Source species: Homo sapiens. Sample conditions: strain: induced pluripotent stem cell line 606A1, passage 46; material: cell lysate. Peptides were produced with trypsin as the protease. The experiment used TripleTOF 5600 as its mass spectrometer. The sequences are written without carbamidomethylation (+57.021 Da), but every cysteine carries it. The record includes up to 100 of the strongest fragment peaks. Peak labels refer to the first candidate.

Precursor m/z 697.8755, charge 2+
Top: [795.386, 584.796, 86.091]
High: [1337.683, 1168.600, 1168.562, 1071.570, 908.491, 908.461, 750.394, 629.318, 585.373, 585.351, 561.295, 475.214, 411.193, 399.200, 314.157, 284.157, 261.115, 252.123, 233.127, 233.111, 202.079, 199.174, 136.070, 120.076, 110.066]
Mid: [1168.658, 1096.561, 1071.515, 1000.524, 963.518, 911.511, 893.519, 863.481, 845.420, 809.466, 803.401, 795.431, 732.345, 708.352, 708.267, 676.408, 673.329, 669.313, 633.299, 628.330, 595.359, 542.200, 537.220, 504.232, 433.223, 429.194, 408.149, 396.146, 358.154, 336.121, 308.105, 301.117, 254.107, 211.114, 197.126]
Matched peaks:
| m/z | ion |
|---|---|
| 561.30 | y5 |
| 708.35 | y6 +F |
| 795.39 | y7 +S |
| 908.46 | y8 +L |
| 1071.52 | y9 +Y |
| 1168.60 | y10 +P |
| 584.80 | y10++ |
Ranking:
1. IIPYLSFGEVEK - confident
Modifications: none
Mass error: -9.2 ppm
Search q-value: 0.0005
Species: Homo sapiens
Observed mass: 1393.736 Da
Order taken from the database: G8-K12